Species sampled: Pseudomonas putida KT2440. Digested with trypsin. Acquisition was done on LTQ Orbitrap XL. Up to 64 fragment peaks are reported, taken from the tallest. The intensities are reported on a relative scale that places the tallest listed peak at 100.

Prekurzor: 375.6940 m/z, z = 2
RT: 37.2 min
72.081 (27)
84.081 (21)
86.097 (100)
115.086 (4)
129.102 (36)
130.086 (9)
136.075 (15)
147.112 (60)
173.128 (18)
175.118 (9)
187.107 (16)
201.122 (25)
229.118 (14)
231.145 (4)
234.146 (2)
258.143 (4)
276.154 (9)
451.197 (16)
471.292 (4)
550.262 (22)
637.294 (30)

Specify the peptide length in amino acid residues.
The peptide has 7 residues.

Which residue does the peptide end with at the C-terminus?
Lysine (K)

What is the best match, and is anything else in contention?
  LSVGC(cam)SK (confidence 99%)

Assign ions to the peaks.
147.112 y1 +K, 234.146 y2 +S, 451.197 y4 +GC(cam), 550.262 y5 +V, 637.294 y6 +S, 201.122 b2 +LS, 129.102 y1-H2O, 130.086 y1-NH3, 173.128 a2, 187.107 internal SV, 72.081 imm(V), 84.081 imm(K-NH3), 86.097 imm(L/I)

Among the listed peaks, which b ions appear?
b2.

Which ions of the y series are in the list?
y1, y2, y4, y5 and y6.

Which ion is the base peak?
The identity of the m/z 86.097 peak is imm(L/I): the immonium ion of leucine or isoleucine.

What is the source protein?
tRNA pseudouridine synthase B (truB, A5W985), residues 170 to 176.